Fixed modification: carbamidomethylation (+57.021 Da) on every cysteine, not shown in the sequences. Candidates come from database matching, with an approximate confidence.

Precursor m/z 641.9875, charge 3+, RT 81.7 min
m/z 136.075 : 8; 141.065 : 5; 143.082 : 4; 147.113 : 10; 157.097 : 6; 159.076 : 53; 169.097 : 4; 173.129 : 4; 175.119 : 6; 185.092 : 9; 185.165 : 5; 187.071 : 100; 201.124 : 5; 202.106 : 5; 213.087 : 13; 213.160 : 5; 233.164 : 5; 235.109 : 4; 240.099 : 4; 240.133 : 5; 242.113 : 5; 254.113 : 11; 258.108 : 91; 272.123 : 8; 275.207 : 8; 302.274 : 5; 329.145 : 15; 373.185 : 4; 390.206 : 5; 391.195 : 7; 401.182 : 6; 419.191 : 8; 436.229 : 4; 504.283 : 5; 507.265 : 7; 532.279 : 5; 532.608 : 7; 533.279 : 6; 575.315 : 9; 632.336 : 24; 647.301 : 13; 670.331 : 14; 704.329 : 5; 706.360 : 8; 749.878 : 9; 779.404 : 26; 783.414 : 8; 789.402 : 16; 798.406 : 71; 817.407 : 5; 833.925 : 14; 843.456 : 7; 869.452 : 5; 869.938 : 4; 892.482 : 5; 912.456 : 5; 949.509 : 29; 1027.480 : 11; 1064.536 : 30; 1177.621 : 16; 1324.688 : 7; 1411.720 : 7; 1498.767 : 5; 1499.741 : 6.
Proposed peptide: DAAAPSSFLDGLFGGGGEKK [0.99]
Chemical formula: C85H130N22O29
Calculated mass: 1922.9374 Da
Error: +1.7 ppm
Share of listed intensity explained: 77%
Peak annotations: y1 at 147.113 | y2 at 275.207 | y6 at 575.315 | y7 at 632.336 | y8 at 779.404 | y8^2+ at 390.206 | y9 at 892.482 | y10 at 949.509 | y11 at 1064.536 | y12 at 1177.621 | y13 at 1324.688 | y14 at 1411.720 | y14^2+ at 706.360 | y15^2+ at 749.878 | y16^2+ at 798.406 | y17^2+ at 833.925 | b2 at 187.071 | b3 at 258.108 | b4 at 329.145 | y16-H2O^2+ at 789.402 | b3-H2O at 240.099 | a2 at 159.076 | AA internal at 143.082 | PS-CO internal at 157.097 | AP internal at 169.097 | PS internal at 185.092 | SF internal at 235.109 | AAP internal at 240.133 | PSS-H2O internal at 254.113 | PSS internal at 272.123 | PSSF internal at 419.191 | PSSFL internal at 532.279 | PSSFLD internal at 647.301

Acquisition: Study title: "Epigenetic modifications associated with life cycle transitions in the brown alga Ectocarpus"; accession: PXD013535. This sample is of Ectocarpus siliculosus origin. Experimental condition: strain: Ec32; material: histones from isolated nuclei; extract: acid-extracted histones, SDS-PAGE gel band, protease digest. Digested with trypsin. Fragmentation was carried out by HCD, with Q Exactive HF-X as the instrument.